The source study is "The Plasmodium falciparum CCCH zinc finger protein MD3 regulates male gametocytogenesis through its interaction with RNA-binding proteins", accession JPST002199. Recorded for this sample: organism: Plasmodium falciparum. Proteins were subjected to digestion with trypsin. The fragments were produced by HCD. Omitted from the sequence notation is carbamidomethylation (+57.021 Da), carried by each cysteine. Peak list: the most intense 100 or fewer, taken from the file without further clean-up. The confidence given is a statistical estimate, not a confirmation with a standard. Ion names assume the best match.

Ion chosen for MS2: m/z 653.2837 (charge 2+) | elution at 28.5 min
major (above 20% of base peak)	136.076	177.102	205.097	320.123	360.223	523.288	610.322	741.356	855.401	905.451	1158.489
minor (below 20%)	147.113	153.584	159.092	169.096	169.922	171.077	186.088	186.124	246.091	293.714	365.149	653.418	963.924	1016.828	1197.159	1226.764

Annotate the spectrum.
* 147.113 = y1 +K
* 360.223 = y3 +NV
* 523.288 = y4 +Y
* 610.322 = y5 +S
* 741.356 = y6 +M
* 855.401 = y7 +N
* 1158.489 = y10 +GDM
* 205.097 = b2 +FG
* 320.123 = b3 +D
* 177.102 = a2
* 246.091 = internal MN
* 136.076 = immonium Y

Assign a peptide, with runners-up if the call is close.
FGDMNMSYNVK (99%)

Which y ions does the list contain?
y1, y3, y4, y5, y6, y7 and y10.

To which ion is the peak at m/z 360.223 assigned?
m/z: 360.223 | Ion: y3 | Description: the last 3 residues (NVK), charge 1+